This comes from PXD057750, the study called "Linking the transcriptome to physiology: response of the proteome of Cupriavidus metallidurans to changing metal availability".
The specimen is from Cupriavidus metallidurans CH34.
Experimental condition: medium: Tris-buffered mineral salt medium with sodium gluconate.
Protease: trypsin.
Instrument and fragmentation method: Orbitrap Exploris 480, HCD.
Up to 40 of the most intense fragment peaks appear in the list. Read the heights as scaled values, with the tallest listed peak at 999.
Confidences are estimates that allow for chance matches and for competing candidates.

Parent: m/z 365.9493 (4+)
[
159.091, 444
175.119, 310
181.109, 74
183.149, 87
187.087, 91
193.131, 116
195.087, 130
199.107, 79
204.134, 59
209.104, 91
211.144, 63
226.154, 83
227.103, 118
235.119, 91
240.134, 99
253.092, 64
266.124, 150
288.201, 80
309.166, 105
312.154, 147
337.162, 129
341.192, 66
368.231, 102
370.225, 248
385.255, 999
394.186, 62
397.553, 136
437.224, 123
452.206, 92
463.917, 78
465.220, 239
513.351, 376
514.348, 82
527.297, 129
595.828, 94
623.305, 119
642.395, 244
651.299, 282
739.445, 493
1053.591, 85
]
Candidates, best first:
* AGAAHGAWPEKPIR, probability 0.99
Mods: none | Theoretical neutral mass: 1459.7684 Da | Error: -0.2 ppm | Cleavages seen: 10 of 13 | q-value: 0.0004 | Order not shown by the fragments: G2-A4, A7-W8
Annotation: 175.119: y1+, 288.201: y2+, 385.255: y3+, 193.131: y3++, 513.351: y4+, 642.395: y5+, 739.445: y6+, 370.225: y6++, 1053.591: y9+, 527.297: y9++, 595.828: y10++, 397.553: y10+++, 463.917: y13+++, 465.220: b6+, 368.231: y3-NH3+, 437.224: a6+, 181.109: internal AH-CO, 183.149: internal PI-CO, 195.087: internal HG, 199.107: internal PE-CO, 209.104: internal AH, 211.144: internal PI, 226.154: internal KP, 227.103: internal PE, 266.124: internal AHG, 337.162: internal GAAH, 452.206: internal HGAW, 159.091: imm(W)